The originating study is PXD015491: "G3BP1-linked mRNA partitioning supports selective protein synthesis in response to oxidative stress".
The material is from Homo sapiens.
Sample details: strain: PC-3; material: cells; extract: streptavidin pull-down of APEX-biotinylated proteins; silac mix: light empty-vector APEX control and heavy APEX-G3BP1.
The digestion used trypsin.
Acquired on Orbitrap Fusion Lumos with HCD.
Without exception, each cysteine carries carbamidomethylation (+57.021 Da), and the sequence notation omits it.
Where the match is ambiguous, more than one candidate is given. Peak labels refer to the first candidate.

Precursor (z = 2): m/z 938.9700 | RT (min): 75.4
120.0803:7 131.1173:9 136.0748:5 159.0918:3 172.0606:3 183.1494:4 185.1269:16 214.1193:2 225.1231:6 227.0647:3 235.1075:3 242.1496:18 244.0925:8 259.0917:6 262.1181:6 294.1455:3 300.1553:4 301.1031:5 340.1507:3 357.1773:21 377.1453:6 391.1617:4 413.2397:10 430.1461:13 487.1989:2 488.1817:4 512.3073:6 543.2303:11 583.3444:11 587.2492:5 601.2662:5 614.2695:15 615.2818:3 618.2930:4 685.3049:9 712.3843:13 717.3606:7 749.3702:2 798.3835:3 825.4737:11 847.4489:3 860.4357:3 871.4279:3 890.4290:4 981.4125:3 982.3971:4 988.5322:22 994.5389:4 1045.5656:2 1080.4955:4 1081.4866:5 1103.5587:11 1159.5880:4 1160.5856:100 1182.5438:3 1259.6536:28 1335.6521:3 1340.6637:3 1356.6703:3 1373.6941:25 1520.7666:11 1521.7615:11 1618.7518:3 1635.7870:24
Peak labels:
ion	m/z
y1	185.1269
y2	300.1553
y3	413.2397
y4	512.3073
y5	583.3444
y6	712.3843
y7	825.4737
y8	988.5322
y9	1103.5587
y10	1160.5856
y11	1259.6536
y12	1373.6941
y13	1520.7666
y14	1635.7870
b2	242.1496
b3	357.1773
b5	618.2930
b6	717.3606
y12-NH3	1356.6703
y14-NH3	1618.7518
b2-NH3	225.1231
b3-NH3	340.1507
b5-NH3	601.2662
internal NV	214.1193
internal QD	244.0925
internal FN	262.1181
internal DFN	377.1453
internal QDF	391.1617
immonium F	120.0803
immonium Y	136.0748
y13 iso1	1521.7615
Candidate sequences:
- LQDFNVGDYIEAVLDR(+10.01)	0.99
Elemental formula: C77[13C]6H127N17[15N]4O28; Mass error: +0.7 ppm; Bonds covered: 14 of 15; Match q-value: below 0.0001; Taxon: Homo sapiens; Order taken from the database: L1-Q2